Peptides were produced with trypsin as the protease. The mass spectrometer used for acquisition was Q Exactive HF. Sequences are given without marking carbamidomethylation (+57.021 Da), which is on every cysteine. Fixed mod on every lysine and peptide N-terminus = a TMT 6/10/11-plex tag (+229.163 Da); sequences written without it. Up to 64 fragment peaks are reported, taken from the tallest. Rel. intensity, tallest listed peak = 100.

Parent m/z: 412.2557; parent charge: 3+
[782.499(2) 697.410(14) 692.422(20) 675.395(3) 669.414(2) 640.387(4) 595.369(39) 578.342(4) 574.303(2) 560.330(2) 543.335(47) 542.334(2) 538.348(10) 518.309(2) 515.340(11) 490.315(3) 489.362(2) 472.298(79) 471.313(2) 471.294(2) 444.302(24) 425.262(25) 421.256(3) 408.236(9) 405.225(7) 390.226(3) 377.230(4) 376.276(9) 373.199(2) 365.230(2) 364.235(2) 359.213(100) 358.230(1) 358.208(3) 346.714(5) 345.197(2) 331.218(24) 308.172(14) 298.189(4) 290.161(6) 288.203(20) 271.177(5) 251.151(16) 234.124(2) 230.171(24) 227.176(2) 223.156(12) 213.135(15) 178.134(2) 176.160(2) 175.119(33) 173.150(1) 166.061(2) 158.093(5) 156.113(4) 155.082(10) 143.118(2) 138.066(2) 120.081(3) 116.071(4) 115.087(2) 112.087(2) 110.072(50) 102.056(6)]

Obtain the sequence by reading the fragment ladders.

The 3+ precursor ion, m/z 412.2557, has neutral mass 1233.745 Da.

We read the y series from the C-terminus, starting from water plus a proton (19.018):
y1 175.119: +156.101 = R
y2 288.203: +113.084 = L/I
y3 425.262: +137.059 = H
y4 538.348: +113.086 = L/I
y5 595.369: +57.021 = G
y6 692.422: +97.053 = P
Beyond the last y ion, up to the whole peptide (MH+): 542.33 = a gap (residues unknown)

Reading from the N-terminal end, the b series starts at a proton (1.007):
b1 359.213: +358.206 = E with the terminal +229.16
b2 472.298: +113.085 = L/I
b3 543.335: +71.037 = A
b4 640.387: +97.052 = P
b5 697.410: +57.023 = G

Peptide: ELAPGLHLR | calculated mass: 1233.740 Da. The steps do not tell L from I, so the letters chosen there are not shown by the ladders.

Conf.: secure, 99%
Peak assignments:
175.119  y1+
288.203  y2+
425.262  y3+
213.135  y3++
538.348  y4+
595.369  y5+
298.189  y5++
692.422  y6+
346.714  y6++
359.213  b1+
472.298  b2+
543.335  b3+
640.387  b4+
697.410  b5+
158.093  y1-NH3+
271.177  y2-NH3+
408.236  y3-NH3+
578.342  y5-NH3+
675.395  y6-NH3+
331.218  a1+
444.302  a2+
515.340  a3+
669.414  a5+
155.082  internal PG
223.156  internal LH-CO
251.151  internal LH
308.172  internal GLH
364.235  internal LHL
405.225  internal PGLH
421.256  internal GLHL
518.309  internal PGLHL
102.056  Imm-E
110.072  Imm-H
112.087  Imm-R-NH3
230.171  cleaved tag